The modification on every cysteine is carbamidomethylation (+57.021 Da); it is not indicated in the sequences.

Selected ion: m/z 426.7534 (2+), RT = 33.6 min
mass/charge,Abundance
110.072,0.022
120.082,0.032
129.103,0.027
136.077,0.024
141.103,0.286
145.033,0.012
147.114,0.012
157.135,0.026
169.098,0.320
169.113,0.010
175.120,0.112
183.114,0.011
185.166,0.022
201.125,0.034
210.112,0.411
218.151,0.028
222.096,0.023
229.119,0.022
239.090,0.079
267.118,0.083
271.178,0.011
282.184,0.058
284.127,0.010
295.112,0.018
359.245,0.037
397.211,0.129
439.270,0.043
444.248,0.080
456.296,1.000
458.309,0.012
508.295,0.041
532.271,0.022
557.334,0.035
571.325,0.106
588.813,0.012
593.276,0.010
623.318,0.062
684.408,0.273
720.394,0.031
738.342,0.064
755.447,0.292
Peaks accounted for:
- 175.120: y1 +R
- 359.245: y3 +AL
- 456.296: y4 +P
- 571.325: y5 +D
- 684.408: y6 +L
- 755.447: y7 +A
- 169.098: b2 +PA
- 282.184: b3 +L
- 397.211: b4 +D
- 271.178: y2-NH3
- 439.270: y4-NH3
- 141.103: a2
- 201.125: internal LD-CO
- 229.119: internal LD
- 284.127: internal DPA
Proposed peptide: PALDPALR
Certainty: 99%
Precursor mass error: +6.7 ppm | Share of listed intensity explained: 69% | Bonds covered: 6 of 7 | Taxon: Homo sapiens | Measured neutral mass: 851.492 Da

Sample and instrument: Sample origin: Homo sapiens. Fragmentation by HCD.